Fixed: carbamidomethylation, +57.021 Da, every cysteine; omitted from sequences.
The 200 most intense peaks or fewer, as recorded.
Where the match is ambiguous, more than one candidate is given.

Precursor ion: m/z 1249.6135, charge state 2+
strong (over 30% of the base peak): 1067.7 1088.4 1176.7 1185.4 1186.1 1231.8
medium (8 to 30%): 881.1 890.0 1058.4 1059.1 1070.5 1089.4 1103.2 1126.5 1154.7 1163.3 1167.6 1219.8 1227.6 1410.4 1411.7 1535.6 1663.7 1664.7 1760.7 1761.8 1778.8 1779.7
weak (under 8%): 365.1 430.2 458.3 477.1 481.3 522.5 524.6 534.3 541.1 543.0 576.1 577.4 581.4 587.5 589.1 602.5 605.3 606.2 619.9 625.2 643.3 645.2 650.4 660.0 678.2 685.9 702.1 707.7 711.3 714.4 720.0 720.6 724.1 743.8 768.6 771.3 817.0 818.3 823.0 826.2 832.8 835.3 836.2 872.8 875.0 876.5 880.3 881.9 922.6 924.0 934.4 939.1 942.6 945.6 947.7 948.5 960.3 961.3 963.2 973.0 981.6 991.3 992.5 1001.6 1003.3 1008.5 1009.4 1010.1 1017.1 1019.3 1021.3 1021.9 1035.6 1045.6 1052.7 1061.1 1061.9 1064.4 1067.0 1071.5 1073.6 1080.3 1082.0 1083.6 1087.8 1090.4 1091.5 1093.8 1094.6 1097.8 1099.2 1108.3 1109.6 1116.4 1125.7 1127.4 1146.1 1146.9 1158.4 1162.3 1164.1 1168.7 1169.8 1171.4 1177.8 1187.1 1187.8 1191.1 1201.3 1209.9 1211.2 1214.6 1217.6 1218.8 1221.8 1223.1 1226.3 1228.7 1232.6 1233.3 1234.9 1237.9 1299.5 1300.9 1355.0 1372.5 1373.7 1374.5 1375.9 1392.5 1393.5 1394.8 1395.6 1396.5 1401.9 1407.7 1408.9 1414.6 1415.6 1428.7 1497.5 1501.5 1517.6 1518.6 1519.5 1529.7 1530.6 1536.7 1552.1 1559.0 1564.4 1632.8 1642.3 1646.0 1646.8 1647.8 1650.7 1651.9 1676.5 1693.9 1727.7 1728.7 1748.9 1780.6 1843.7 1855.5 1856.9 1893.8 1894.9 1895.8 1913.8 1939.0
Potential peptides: {"TAWVFDDKYKRPGYGAYDAFK": "secure, 99%"}
Modified residues: none | Precursor mass error: +2.3 ppm | Share of listed intensity explained: 46% | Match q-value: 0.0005 | Species: Homo sapiens | Measured neutral mass: 2497.212 Da | Order not shown by the fragments: T1-A2, V4-F5, K10-R11, G13-Y14, G15-D18
Marked peaks: y3 = 365.1, y7 = 771.3, y9 = 991.3, y10 = 1088.4, y13 = 1535.6, y14 = 1663.7, y15 = 1778.8, y15^2 = 890.0, y16 = 1893.8, y18^2 = 1070.5, y19^2 = 1163.3, b7 = 835.3, b9 = 1126.5, b14 = 1727.7, b18^2 = 1067.7, b19^2 = 1103.2, b20^2 = 1176.7, y13-17 = 1518.6, y15-18 = 1760.7, y15-18^2 = 881.1, y19-18^2 = 1154.7, b9-18 = 1108.3, b11-18 = 1392.5, b11-17 = 1393.5, b18-18^2 = 1058.4, b20-18^2 = 1167.6, b7 iso1 = 836.2, y10 iso1 = 1089.4, b9 iso1 = 1127.4, y13-17 iso1 = 1519.5, y14 iso1 = 1664.7, b14 iso1 = 1728.7, y15 iso1 = 1779.7, y16 iso1 = 1894.9

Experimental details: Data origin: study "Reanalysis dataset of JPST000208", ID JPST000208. The sample derives from Homo sapiens. Sample details: material: cultured cells; health: colorectal cancer; mixed cell lines: SW480 (non-metastatic) and SW620 (metastatic). Enzymatic digestion was performed using trypsin. The instrument was LTQ Orbitrap Velos. The fragment scans are low resolution (about ±0.5 m/z).